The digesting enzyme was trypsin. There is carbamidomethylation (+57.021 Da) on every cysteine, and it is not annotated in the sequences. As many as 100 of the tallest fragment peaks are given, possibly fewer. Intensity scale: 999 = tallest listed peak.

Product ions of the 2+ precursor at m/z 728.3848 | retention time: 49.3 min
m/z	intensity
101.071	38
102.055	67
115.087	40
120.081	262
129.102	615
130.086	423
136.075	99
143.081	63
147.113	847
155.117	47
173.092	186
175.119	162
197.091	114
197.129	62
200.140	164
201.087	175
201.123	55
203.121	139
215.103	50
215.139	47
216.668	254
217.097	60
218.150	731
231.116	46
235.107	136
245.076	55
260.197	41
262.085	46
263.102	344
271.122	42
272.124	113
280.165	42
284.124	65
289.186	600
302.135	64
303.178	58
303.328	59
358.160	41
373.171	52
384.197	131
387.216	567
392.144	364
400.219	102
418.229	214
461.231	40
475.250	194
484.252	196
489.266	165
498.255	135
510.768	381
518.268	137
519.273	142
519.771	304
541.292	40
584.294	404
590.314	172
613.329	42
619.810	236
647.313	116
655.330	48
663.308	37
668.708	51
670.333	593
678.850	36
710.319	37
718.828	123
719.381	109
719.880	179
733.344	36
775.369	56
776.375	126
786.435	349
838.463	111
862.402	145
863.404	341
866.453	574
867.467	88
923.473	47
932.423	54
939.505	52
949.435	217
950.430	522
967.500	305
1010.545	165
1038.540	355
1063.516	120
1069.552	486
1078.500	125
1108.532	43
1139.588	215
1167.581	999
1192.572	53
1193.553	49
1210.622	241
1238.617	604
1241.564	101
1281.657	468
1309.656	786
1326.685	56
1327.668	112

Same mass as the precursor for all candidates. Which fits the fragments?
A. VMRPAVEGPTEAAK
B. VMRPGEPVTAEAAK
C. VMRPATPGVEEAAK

B, sequence VMRPGEPVTAEAAK.

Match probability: 99%
Assignments:
* 1167.581 = b11
* 147.113 = y1
* 1309.656 = b13
* 218.150 = y2
* 129.102 = y1-18
* 1238.617 = b12
* 289.186 = y3
* 670.333 = b6
* 866.453 = b8
* 387.216 = b3
* 1069.552 = y11
* 1281.657 = a13
* 130.086 = y1-17
* 584.294 = b11(2+)
* 510.768 = b10-18(2+)
* 1038.540 = b10
* 786.435 = y8
* 967.500 = b9
* 519.771 = b10(2+)
* 1210.622 = a12
* 619.810 = b12(2+)
* 1139.588 = a11
* 418.229 = y4
* 484.252 = b9(2+)
* 475.250 = b9-18(2+)
* 173.092 = int TA
* 719.880 = precursor-18(2+) iso1
* 201.087 = int AE
* 590.314 = y6
* 1010.545 = a10
* 489.266 = y5
* 200.140 = y2-18
* 203.121 = a2
* 498.255 = int PVTAE
* 384.197 = b7(2+)
* 272.124 = int AEA
* 838.463 = a8
* 719.381 = precursor-18(2+)
* 400.219 = y4-18
* 102.055 = imm. E
* 284.124 = int PGE
* 302.135 = int TAE
* 143.081 = int AA
* 197.129 = int PV
* 201.123 = y2-17
* 939.505 = a9
* 373.171 = int TAEA
* 655.330 = b13(2+)
* 231.116 = b2
* 613.329 = y12(2+)
* 541.292 = b5
* 115.087 = int AA-28
* 678.850 = y13(2+)